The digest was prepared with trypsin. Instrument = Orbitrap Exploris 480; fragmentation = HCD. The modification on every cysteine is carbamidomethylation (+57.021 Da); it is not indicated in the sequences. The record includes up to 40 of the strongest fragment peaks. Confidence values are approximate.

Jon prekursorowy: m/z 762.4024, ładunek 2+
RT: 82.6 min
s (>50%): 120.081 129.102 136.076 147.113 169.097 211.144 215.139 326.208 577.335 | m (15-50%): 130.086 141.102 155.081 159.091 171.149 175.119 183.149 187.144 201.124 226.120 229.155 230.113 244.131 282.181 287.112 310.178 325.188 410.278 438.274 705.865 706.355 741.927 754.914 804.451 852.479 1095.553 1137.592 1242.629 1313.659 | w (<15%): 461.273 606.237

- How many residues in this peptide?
  Residue count: 14.

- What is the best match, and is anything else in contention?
  LPAFGGEFQPGLYK
ID confidence: 99%
Competing matches: none close

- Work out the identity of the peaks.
  immonium F = 120.081; y_1-18 = 129.102; y_1-17 = 130.086; immonium Y = 136.076; y_1 = 147.113; a_2 = 183.149; b_2 = 211.144; b_3 = 282.181; y_2 = 310.178; y_5 = 577.335; y_13^2 = 705.865; y_10 = 1095.553; y_11 = 1242.629; y_12 = 1313.659